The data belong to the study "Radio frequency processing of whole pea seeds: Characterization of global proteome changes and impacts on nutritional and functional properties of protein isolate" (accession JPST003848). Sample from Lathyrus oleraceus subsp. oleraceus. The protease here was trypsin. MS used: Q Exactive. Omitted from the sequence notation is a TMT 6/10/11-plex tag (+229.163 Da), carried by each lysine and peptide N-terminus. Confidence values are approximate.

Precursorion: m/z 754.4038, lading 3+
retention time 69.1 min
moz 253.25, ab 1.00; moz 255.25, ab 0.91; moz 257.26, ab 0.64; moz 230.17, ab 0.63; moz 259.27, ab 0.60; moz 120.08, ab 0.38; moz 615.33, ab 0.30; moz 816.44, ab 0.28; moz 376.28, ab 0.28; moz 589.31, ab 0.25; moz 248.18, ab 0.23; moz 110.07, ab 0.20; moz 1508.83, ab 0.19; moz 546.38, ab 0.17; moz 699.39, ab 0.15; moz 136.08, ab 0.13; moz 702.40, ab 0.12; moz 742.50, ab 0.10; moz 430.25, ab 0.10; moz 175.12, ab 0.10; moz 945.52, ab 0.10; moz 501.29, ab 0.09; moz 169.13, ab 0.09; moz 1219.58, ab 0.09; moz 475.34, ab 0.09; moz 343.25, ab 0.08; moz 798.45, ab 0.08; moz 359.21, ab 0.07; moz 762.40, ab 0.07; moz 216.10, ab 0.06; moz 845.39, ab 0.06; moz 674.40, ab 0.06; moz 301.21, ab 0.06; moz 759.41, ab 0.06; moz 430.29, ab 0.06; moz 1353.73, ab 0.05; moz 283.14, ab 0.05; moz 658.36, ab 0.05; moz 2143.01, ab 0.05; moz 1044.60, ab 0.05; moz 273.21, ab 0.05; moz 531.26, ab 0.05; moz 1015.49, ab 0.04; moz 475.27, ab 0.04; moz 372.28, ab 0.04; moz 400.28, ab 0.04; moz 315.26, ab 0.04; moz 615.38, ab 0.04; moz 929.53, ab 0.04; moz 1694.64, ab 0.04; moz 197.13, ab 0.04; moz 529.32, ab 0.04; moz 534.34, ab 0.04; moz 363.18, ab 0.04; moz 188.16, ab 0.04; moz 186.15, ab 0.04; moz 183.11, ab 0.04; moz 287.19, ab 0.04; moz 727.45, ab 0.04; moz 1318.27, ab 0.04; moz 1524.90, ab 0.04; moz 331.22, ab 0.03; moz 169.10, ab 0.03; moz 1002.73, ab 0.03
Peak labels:
- y1 +R, 175.12
- y4 +NNQ, 531.26
- y7 +NAE, 845.39
- y9 +GI, 1015.49
- y11 +GF, 1219.58
- b1 +A, 301.21
- b3 +SS, 475.27
- b4 +N, 589.31
- b5 +L, 702.40
- b6 +N, 816.44
- b7 +L, 929.53
- a1, 273.21
- a5, 674.40
- imm F, 120.08
- whole tag, 230.17
Peptide call: ASSNLNLLGFGINAENNQR 99%
Mods: only the fixed ones
Chemical formula: C93[13C]4H158N29[15N]O32
Precursor mass error: +5.9 ppm
Bond coverage: 11 of 18
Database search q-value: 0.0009
Measured neutral mass: 2260.190 Da
Residues the ladder does not order: G9-F10, G11-I12, N13-E15, N16-Q18